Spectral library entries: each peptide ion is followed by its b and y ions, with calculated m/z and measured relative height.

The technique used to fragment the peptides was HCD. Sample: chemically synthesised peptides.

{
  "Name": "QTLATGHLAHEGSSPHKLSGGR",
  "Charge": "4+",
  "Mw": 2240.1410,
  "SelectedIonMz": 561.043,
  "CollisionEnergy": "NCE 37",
  "productMz": [175.119, 289.162, 376.194, 426.246, 450.229, 489.278, 541.789, 557.289, 606.310, 609.978, 617.373, 633.658, 674.839, 710.358, 754.432, 766.900, 851.485, 914.464, 1082.570, 1211.613],
  "rel_int": [20, 12, 48, 24, 13, 100, 33, 26, 31, 33, 65, 23, 25, 40, 16, 24, 29, 16, 33, 23],
  "annotation": ["y1", "y3", "y4", "y8++", "y13+++", "y5", "y11++", "y16+++", "y12++", "y18+++", "y6", "y19+++", "y13++", "y14++", "y7", "y15++", "y8", "y18++", "y11", "y12"]
}

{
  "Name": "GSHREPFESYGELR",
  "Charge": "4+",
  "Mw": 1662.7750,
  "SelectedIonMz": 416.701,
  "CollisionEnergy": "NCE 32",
  "productMz": [175.119, 237.637, 284.135, 288.203, 332.662, 406.196, 417.246, 438.221, 470.717, 474.267, 514.233, 567.263, 637.330, 724.362, 811.385, 940.427],
  "rel_int": [37, 3, 8, 77, 18, 23, 100, 7, 32, 88, 29, 15, 8, 3, 8, 6],
  "annotation": ["y1", "y4++", "b5++", "y2", "b6++", "b7++", "y3", "b4", "b8++", "y4", "b9++", "b5", "y5", "y6", "b7", "b8"]
}

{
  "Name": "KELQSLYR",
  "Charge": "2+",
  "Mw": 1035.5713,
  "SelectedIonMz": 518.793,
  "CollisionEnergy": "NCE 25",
  "productMz": [175.119, 258.145, 333.682, 338.182, 371.229, 390.224, 451.266, 499.287, 538.298, 586.320, 666.357, 699.404, 779.441, 862.467, 908.484],
  "rel_int": [13, 13, 1, 11, 16, 3, 8, 6, 44, 3, 39, 4, 100, 5, 96],
  "annotation": ["y1", "b2", "y5++", "y2", "b3", "y6++", "y3", "b4", "y4", "b5", "y5", "b6", "y6", "b7", "y7"]
}

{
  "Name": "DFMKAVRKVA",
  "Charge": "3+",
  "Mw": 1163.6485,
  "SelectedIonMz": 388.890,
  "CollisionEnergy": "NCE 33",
  "productMz": [189.123, 263.103, 286.698, 317.218, 322.216, 386.264, 451.784, 473.319, 488.773, 525.318, 538.308, 572.388, 643.425, 771.520, 902.560],
  "rel_int": [6, 18, 2, 4, 14, 70, 82, 9, 5, 11, 3, 31, 100, 24, 1],
  "annotation": ["y2", "b2", "y5++", "y3", "y6++", "y7++", "y8++", "y4", "b8++", "y9++", "b9++", "y5", "y6", "y7", "y8"]
}

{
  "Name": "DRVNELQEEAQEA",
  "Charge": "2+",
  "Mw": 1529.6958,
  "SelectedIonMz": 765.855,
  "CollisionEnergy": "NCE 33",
  "productMz": [219.098, 272.135, 347.156, 364.190, 371.204, 418.193, 428.220, 485.247, 492.741, 547.236, 557.262, 592.781, 614.289, 656.810, 721.331, 727.373, 855.432, 984.474, 1113.517, 1184.554, 1312.613],
  "rel_int": [19, 14, 20, 15, 13, 5, 18, 22, 38, 1, 16, 5, 85, 1, 10, 90, 100, 63, 80, 50, 25],
  "annotation": ["y2", "b2", "y3", "b6++", "b3", "y4", "b7++", "b4", "b8++", "y5", "b9++", "b10++", "b5", "b11++", "b12++", "b6", "b7", "b8", "b9", "b10", "b11"]
}